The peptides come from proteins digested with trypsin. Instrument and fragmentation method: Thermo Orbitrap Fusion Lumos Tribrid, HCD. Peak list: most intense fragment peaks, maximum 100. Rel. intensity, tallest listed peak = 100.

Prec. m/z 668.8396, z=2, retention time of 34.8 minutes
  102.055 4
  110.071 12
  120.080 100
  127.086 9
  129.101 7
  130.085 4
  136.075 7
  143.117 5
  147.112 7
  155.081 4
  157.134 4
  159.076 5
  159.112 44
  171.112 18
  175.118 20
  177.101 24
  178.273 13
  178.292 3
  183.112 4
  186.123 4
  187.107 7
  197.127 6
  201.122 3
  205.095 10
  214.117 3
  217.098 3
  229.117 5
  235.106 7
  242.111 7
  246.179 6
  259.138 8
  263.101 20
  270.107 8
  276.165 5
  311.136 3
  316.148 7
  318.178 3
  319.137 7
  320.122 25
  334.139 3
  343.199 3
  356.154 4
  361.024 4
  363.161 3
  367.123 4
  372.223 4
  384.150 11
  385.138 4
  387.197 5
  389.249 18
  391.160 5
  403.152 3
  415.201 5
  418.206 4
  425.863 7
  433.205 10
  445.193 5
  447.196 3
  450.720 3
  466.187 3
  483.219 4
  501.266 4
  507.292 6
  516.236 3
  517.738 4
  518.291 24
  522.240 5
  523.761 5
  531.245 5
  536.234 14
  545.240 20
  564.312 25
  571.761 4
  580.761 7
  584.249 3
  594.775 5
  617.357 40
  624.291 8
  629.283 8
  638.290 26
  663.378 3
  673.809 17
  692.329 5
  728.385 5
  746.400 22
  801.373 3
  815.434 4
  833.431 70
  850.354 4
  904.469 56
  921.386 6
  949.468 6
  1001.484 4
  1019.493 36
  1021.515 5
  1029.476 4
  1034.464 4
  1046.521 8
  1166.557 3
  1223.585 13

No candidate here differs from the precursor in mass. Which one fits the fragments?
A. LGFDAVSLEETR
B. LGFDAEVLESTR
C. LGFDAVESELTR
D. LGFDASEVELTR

D, peptide LGFDASEVELTR. b and y ions matched to peaks: 10 for A, 10 for B, 12 for C and 14 for D.

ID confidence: secure
Marked peaks: 102.055: imm E | 120.080: imm F | 143.117: a2 | 159.076: internal AS | 171.112: b2 | 175.118: y1 | 177.101: internal GF-CO | 201.122: internal EV-CO | 205.095: internal GF | 229.117: internal EV | 235.106: internal FD-CO | 259.138: y2-NH3 | 263.101: internal FD | 276.165: y2 | 316.148: internal SEV | 318.178: b3 | 320.122: internal GFD | 334.139: internal FDA | 372.223: y3-NH3 | 389.249: y3 | 391.160: internal GFDA | 433.205: b4 | 445.193: internal SEVE | 501.266: y4-NH3 | 518.291: y4 | 617.357: y5 | 728.385: y6-H2O | 746.400: y6 | 801.373: b8-H2O | 833.431: y7 | 904.469: y8 | 1001.484: y9-H2O | 1019.493: y9 | 1166.557: y10 | 1223.585: y11